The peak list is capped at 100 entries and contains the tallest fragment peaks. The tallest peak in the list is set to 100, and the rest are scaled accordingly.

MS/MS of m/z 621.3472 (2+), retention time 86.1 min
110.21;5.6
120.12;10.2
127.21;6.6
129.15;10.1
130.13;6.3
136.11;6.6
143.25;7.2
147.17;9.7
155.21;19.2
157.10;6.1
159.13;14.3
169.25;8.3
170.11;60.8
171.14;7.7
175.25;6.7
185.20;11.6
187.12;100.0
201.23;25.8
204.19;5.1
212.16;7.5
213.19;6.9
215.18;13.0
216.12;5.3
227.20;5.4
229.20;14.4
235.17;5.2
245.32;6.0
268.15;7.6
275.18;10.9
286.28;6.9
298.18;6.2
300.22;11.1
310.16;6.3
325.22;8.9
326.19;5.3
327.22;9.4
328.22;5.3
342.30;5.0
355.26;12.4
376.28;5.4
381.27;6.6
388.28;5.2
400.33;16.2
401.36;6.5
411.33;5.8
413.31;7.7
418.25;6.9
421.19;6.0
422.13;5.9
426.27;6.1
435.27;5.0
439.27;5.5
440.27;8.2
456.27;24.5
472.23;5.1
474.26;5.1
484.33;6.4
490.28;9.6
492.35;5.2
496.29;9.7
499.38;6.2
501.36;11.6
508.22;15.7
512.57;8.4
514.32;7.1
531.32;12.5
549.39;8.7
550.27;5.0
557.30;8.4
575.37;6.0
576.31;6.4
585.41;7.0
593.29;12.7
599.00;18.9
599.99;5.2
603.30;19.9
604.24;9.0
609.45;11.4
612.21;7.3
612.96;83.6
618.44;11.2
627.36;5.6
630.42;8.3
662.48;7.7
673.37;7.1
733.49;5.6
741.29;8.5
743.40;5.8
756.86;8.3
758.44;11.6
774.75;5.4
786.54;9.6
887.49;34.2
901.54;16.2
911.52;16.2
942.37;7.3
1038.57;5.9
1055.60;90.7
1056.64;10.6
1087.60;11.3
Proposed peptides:
- [Delta:H(2)C(2)]-KWDLGDILGAK (confidence 80%)
- anything else (confidence 20%)
Peaks accounted for: 127.21: a_1 | 129.15: y_1-H2O | 147.17: y_1 | 155.21: b_1 | 159.13: imm W | 201.23: y_2-NH3 | 275.18: y_3 | 388.28: y_4 | 439.27: b_3-NH3 | 456.27: b_3 | 501.36: y_5 | 673.37: y_7 | 741.29: b_6 | 786.54: y_8 | 901.54: y_9 | 1087.60: y_10

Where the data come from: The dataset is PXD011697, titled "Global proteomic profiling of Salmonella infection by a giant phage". The protein sample was treated with trypsin for digestion. Instrument: Orbitrap Fusion Lumos. Fragments were measured at unit resolution, so match them within 0.5 m/z.